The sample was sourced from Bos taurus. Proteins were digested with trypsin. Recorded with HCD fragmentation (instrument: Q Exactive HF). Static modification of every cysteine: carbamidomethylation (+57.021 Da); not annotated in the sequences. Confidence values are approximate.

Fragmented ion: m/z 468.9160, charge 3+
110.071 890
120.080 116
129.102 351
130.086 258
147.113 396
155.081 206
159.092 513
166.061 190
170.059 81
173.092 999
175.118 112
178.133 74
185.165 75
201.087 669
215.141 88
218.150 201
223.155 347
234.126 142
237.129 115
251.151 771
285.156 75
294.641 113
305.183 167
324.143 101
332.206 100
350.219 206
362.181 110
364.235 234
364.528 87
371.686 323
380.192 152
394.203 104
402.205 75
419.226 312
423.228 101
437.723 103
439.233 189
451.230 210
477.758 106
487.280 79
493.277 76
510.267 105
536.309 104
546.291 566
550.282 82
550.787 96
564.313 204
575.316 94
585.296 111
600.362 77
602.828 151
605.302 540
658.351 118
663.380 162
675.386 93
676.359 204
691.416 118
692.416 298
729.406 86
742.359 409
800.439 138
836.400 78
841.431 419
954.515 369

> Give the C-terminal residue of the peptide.
Lysine [K].

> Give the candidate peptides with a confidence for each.
AELHLVHWNSAK - very strong, 99%

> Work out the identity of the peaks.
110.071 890 Imm-H
120.080 116 ?
129.102 351 y1-H2O
130.086 258 y1-NH3
147.113 396 y1
155.081 206 ?
159.092 513 Imm-W
166.061 190 ?
170.059 81 ?
173.092 999 a2
175.118 112 ?
178.133 74 ?
185.165 75 ?
201.087 669 b2
215.141 88 ?
218.150 201 y2
223.155 347 LH-CO internal
234.126 142 ?
237.129 115 ?
251.151 771 LH internal
285.156 75 ?
294.641 113 y5-NH3++
305.183 167 y3
324.143 101 HW internal
332.206 100 ?
350.219 206 HLV internal
362.181 110 ELH-H2O internal
364.235 234 LHL internal
364.528 87 y9+++
371.686 323 y6++
380.192 152 ELH internal
394.203 104 ?
402.205 75 y4-NH3
419.226 312 y4
423.228 101 ?
437.723 103 ?
439.233 189 ?
451.230 210 b4
477.758 106 y8++
487.280 79 HLVH internal
493.277 76 ELHL internal
510.267 105 ?
536.309 104 ?
546.291 566 y9++
550.282 82 ?
550.787 96 b9++
564.313 204 b5
575.316 94 ?
585.296 111 b10-H2O++
600.362 77 ?
602.828 151 y10++
605.302 540 y5
658.351 118 y11-H2O++
663.380 162 b6
675.386 93 ?
676.359 204 ?
691.416 118 ?
692.416 298 ?
729.406 86 ?
742.359 409 y6
800.439 138 b7
836.400 78 ?
841.431 419 y7
954.515 369 y8